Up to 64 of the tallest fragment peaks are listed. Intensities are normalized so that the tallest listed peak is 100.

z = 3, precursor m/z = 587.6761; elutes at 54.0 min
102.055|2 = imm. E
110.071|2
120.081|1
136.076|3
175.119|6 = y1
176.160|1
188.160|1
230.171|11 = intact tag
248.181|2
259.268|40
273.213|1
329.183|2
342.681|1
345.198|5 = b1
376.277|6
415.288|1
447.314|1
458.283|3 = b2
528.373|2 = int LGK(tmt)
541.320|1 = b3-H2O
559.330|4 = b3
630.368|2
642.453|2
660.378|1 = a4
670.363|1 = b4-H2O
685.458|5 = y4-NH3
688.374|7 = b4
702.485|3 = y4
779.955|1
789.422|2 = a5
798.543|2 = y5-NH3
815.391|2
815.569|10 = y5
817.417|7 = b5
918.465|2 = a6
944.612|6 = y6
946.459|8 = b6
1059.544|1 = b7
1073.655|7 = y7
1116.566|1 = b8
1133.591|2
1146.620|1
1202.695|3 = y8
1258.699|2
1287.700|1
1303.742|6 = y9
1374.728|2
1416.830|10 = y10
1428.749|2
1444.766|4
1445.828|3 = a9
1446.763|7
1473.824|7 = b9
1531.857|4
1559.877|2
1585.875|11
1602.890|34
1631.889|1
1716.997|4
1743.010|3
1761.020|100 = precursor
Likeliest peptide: (tmt)-DLTEEELGK(tmt)IR (prob. 99%)
Modifications: a TMT 6/10/11-plex tag on the N-terminus and a TMT 6/10/11-plex tag on K9 | Molecular formula: C71[13C]8H135N17[15N]2O25 | Monoisotopic mass: 1760.0086 Da | Precursor mass error: -1.2 ppm | Intensity explained: 60% | Backbone bonds with an ion: 10 of 10 | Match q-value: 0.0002 | Protein match: Small ribosomal subunit protein uS13 (rpsM, P20282) | Residues: 47-57 | Taxon: Bacillus subtilis | Precursor neutral mass: 1760.006 Da

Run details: Source organism: Bacillus subtilis PY79. Sample conditions: strain: PY79; material: mature spores; extract: high pH reversed-phase peptide fraction; fraction: 2. For digestion, trypsin was used. The instrument used was Orbitrap Fusion.